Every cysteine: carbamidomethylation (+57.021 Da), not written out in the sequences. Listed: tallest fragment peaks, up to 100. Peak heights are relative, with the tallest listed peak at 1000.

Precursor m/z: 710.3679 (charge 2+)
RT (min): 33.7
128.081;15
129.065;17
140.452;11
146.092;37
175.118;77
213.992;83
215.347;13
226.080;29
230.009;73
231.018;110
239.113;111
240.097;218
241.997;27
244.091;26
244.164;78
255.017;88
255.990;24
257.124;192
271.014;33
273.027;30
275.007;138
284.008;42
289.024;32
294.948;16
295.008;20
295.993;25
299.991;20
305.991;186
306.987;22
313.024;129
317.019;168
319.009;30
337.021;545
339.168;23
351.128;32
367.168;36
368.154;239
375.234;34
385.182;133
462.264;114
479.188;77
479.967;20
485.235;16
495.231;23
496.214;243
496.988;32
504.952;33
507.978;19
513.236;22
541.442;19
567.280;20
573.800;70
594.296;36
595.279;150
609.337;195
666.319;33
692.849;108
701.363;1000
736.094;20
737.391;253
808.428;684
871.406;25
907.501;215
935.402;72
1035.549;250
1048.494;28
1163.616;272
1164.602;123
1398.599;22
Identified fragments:
- y1, 175.118
- b2-H2O, 239.113
- b2-NH3, 240.097
- b2, 257.124
- b3-H2O, 367.168
- b3-NH3, 368.154
- y3, 375.234
- b3, 385.182
- y4, 462.264
- b4-H2O, 495.231
- b4-NH3, 496.214
- b4, 513.236
- y10-NH3 2+, 573.800
- b5-H2O, 594.296
- b5-NH3, 595.279
- y5, 609.337
- b6-NH3, 666.319
- prec-H2O 2+, 701.363
- y6, 737.391
- y7, 808.428
- y8, 907.501
- y9, 1035.549
- y10, 1163.616
Rank 1: QQQQVAQFSTVR (very high)
Modified residues: none; Chemical formula: C60H98N20O20; Theoretical neutral mass: 1418.7266 Da; Matched intensity: 63%; Bonds covered: 9 of 11; Protein: Gem-associated protein 2 (GEMIN2, O14893); Protein positions: 103-114

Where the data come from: Organism(s): Homo sapiens. MS2 fragmentation method: HCD.